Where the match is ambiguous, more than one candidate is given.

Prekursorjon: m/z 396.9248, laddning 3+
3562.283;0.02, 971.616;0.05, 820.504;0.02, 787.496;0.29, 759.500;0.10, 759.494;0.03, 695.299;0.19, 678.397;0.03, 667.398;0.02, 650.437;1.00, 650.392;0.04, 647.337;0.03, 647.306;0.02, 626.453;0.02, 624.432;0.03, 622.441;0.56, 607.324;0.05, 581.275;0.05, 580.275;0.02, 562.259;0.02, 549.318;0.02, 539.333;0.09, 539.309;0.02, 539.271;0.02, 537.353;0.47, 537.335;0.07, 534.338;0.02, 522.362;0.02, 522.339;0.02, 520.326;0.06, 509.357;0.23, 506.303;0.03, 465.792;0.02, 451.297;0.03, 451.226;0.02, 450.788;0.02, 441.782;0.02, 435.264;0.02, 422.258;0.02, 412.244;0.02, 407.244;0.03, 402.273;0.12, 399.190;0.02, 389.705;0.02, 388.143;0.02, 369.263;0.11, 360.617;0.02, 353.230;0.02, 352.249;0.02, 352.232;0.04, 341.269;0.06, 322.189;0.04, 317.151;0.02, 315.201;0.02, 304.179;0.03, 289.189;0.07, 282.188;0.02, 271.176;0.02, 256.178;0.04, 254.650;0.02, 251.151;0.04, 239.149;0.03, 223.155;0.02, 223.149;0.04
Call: VRLPALHIAAK
Estimated probability: 99%
Chemical formula: C55H97N17O12
Mass error: +1.9 ppm
Bonds covered: 7 of 10
Order not shown by the fragments: V1-R2, P4-A5, A10-K11
Ion assignments:
3562.283;0.02 (?), 971.616;0.05 (b9), 820.504;0.02 (y8), 787.496;0.29 (b7), 759.500;0.10 (a7), 759.494;0.03 (?), 695.299;0.19 (?), 678.397;0.03 (?), 667.398;0.02 (?), 650.437;1.00 (b6), 650.392;0.04 (?), 647.337;0.03 (?), 647.306;0.02 (?), 626.453;0.02 (?), 624.432;0.03 (?), 622.441;0.56 (a6), 607.324;0.05 (?), 581.275;0.05 (?), 580.275;0.02 (?), 562.259;0.02 (?), 549.318;0.02 (?), 539.333;0.09 (y5), 539.309;0.02 (?), 539.271;0.02 (?), 537.353;0.47 (b5), 537.335;0.07 (?), 534.338;0.02 (?), 522.362;0.02 (?), 522.339;0.02 (?), 520.326;0.06 (b5-NH3), 509.357;0.23 (a5), 506.303;0.03 (?), 465.792;0.02 (?), 451.297;0.03 (?), 451.226;0.02 (?), 450.788;0.02 (b8²⁺), 441.782;0.02 (?), 435.264;0.02 (?), 422.258;0.02 (?), 412.244;0.02 (?), 407.244;0.03 (?), 402.273;0.12 (y4), 399.190;0.02 (?), 389.705;0.02 (?), 388.143;0.02 (?), 369.263;0.11 (b3), 360.617;0.02 (?), 353.230;0.02 (?), 352.249;0.02 (?), 352.232;0.04 (b3-NH3), 341.269;0.06 (a3), 322.189;0.04 (int. ALH), 317.151;0.02 (?), 315.201;0.02 (?), 304.179;0.03 (?), 289.189;0.07 (y3), 282.188;0.02 (?), 271.176;0.02 (y3-H2O), 256.178;0.04 (b2), 254.650;0.02 (?), 251.151;0.04 (int. LH), 239.149;0.03 (b2-NH3), 223.155;0.02 (int. LH-CO), 223.149;0.04 (?)

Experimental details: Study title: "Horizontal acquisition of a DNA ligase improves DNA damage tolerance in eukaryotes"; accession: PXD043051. The sample derives from Adineta vaga. The sample: material: whole animal soluble protein extract. Digestion: trypsin. Instrument used: timsTOF Pro.